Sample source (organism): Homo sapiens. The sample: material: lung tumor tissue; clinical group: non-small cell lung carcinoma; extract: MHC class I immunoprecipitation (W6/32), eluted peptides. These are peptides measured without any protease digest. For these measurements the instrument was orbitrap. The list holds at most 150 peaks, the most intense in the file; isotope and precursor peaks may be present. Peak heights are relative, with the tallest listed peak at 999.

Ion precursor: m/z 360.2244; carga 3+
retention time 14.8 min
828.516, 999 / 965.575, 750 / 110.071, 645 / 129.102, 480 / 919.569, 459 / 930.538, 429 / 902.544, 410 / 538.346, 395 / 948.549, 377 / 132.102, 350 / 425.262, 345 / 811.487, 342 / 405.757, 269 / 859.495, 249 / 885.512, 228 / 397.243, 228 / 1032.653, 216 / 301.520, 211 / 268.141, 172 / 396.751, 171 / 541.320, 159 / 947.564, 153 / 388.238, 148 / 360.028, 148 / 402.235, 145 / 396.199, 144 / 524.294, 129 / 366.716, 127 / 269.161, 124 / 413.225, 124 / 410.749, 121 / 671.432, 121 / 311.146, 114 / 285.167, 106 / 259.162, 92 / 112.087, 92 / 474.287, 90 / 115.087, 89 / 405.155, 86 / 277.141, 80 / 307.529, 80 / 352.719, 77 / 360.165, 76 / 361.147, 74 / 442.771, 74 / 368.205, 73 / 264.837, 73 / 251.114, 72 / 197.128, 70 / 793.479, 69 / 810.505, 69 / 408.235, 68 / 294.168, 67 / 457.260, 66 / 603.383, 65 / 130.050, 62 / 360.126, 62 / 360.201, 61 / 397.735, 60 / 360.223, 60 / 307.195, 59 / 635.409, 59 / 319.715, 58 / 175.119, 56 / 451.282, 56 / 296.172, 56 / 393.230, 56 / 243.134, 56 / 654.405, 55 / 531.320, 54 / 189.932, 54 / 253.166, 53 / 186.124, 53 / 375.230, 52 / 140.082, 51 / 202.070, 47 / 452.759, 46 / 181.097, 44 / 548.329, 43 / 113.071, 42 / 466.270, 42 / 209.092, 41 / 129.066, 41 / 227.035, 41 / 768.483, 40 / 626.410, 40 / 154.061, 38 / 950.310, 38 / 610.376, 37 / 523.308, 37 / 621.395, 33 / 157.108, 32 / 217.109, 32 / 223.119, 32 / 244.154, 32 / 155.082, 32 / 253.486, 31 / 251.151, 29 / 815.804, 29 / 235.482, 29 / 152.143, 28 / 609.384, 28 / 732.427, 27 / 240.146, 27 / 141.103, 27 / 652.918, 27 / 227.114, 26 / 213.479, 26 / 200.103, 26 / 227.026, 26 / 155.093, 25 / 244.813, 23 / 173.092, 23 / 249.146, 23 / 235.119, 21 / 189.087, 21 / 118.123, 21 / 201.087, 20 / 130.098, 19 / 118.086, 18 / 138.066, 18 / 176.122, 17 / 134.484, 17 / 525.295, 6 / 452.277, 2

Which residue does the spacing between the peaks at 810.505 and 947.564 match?
A residue mass of 137.059, that of histidine (H), matches the observed gap of 137.059.

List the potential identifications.
QRAGKIRHL
Chance of being right: 0.99
Lower-ranked matches: n/a

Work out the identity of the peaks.
- 110.071: Imm-H
- 112.087: Imm-R-NH3
- 132.102: y1
- 251.151: y2-H2O
- 268.141: b2-NH3
- 269.161: y2
- 285.167: b2
- 360.223: parent(3+)
- 396.199: b4-NH3
- 396.751: b7-H2O(2+)
- 397.243: b7-NH3(2+)
- 405.757: b7(2+)
- 408.235: y3-NH3
- 413.225: b4
- 425.262: y3
- 474.287: b8(2+)
- 523.308: b5-H2O
- 524.294: b5-NH3
- 525.295: b5-NH3 13C
- 538.346: y4
- 541.320: b5
- 626.410: a6
- 654.405: b6
- 793.479: b7-NH3
- 810.505: b7
- 919.569: a8
- 930.538: b8-NH3
- 947.564: b8